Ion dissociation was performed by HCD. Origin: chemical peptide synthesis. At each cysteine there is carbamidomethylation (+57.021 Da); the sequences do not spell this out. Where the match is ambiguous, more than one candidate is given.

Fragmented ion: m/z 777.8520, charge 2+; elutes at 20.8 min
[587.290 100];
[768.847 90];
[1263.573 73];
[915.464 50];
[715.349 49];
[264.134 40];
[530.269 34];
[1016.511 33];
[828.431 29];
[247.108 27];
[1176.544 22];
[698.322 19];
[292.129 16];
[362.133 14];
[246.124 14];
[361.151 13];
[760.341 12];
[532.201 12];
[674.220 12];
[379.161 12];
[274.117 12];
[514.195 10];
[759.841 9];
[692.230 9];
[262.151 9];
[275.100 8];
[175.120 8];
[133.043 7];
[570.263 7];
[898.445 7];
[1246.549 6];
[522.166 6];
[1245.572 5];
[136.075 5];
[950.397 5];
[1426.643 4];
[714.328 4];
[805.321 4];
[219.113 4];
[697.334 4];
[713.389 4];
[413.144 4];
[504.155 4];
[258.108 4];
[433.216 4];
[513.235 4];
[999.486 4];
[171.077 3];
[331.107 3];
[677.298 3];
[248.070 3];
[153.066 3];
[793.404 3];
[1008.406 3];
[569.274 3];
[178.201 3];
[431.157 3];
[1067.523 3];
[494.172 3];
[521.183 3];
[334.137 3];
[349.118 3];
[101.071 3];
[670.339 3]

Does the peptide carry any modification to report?
No.

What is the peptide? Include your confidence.
QYSCTSLQGPGNSR
Confidence: 99%

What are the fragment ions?
101.07 [a1+]; 133.04 [immonium C(cam)]; 136.08 [immonium Y]; 175.12 [y1+]; 248.07 [SC internal]; 262.15 [y2+]; 264.13 [a2+]; 274.12 [b2-H2O+]; 275.10 [b2-NH3+]; 292.13 [b2+]; 331.11 [SCT-H2O internal]; 349.12 [SCT internal]; 361.15 [b3-H2O+]; 362.13 [b3-NH3+]; 379.16 [b3+]; 433.22 [y4+]; 521.18 [b4-H2O+]; 522.17 [b4-NH3+]; 530.27 [y5+]; 569.27 [y6-H2O+]; 570.26 [y6-NH3+]; 587.29 [y6+]; 697.33 [y7-H2O+]; 698.32 [y7-NH3+]; 715.35 [y7+]; 768.85 [p-H2O++]; 828.43 [y8+]; 898.45 [y9-NH3+]; 915.46 [y9+]; 950.40 [b8-H2O+]; 999.49 [y10-NH3+]; 1008.41 [b9-NH3+]; 1016.51 [y10+]; 1176.54 [y11+]; 1245.57 [y12-H2O+]; 1246.55 [y12-NH3+]; 1263.57 [y12+]; 1426.64 [y13+]

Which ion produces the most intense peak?
m/z 587.290 = y6+; the last 6 residues (GPGNSR), charge 1+.

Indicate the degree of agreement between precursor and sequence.
Against the calculated m/z of 777.8519, the error is +0.1 ppm.

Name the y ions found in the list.
y1, y2, y4, y5, y6, y7, y8, y9, y10, y11, y12 and y13.